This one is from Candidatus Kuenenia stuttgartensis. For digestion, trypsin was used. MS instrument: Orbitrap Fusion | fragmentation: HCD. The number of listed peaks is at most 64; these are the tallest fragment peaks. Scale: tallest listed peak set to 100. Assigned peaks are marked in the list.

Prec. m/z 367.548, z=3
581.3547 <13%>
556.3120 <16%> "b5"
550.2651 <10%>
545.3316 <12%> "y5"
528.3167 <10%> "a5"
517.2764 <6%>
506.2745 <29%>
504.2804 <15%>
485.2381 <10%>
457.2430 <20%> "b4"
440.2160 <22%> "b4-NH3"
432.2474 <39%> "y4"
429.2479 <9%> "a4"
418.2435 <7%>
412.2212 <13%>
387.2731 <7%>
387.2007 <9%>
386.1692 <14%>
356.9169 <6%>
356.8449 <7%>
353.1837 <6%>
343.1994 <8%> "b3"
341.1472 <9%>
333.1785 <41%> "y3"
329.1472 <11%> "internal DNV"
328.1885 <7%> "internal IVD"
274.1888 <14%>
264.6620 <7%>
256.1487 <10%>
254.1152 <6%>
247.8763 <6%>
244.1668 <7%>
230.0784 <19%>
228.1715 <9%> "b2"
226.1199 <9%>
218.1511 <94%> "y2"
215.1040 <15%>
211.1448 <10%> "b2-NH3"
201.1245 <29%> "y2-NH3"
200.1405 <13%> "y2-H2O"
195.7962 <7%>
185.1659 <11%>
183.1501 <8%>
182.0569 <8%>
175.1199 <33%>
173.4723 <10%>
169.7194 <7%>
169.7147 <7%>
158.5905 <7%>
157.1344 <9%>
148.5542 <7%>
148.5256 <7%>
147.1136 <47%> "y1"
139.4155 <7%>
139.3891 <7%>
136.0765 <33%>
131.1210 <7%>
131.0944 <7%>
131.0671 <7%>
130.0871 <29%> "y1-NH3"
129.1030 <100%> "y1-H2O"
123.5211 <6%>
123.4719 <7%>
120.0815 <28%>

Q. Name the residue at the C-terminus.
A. That is lysine (K).

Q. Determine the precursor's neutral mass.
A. Mass (neutral) 1099.622 Da, computed as (m/z − 1.00728) × 3.

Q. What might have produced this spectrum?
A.
* VKDNVIVDAK, probability 99%

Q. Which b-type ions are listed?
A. b2, b3, b4 and b5.

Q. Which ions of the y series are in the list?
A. y1, y2, y3, y4 and y5.

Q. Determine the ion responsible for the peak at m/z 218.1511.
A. That peak, m/z 218.1511, is y2: the last 2 residues (AK), charge 1+.

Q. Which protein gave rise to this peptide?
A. Scaffold protein (nifU, Q1PY51, Kuenenia stuttgartiensis), residues 44 to 53.